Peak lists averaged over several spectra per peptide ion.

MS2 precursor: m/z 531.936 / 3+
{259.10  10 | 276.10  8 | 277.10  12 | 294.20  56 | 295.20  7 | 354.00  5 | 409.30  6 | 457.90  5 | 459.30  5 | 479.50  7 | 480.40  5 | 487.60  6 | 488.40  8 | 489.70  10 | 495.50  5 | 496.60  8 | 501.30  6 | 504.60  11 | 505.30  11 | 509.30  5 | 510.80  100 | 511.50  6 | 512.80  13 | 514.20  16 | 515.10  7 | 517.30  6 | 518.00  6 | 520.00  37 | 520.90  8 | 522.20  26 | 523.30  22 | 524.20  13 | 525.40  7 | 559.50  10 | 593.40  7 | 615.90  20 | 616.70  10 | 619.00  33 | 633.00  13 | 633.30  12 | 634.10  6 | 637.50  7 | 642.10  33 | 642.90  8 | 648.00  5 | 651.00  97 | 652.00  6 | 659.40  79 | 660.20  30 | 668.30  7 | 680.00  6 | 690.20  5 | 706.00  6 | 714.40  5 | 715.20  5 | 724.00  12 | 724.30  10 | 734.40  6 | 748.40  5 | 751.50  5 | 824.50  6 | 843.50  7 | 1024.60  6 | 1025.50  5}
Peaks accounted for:
294.20 → y2
409.30 → y3
524.20 → y4
751.50 → y6
559.50 → y9++
615.90 → y10++
659.40 → y11++
724.00 → y12++
277.10 → b2
633.30 → b5
843.50 → b7
593.40 → b10++
651.00 → b11++
276.10 → y2-H2O
259.10 → b2-H2O
642.10 → b11-H2O++
Top candidate: M[Oxidation]ESIRPINLDDFK
Est. probability: 0.99
Runners-up: -
Formula: C69H112N18O23S
Monoisotopic mass: 1592.7868 Da
Explained intensity: 42%
Bond coverage: 9 of 12
Protein's organism: Schizosaccharomyces pombe

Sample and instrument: Sample from Schizosaccharomyces pombe. Which fragmentation method? CID. Low-resolution MS/MS; allow 0.5 m/z on fragment masses.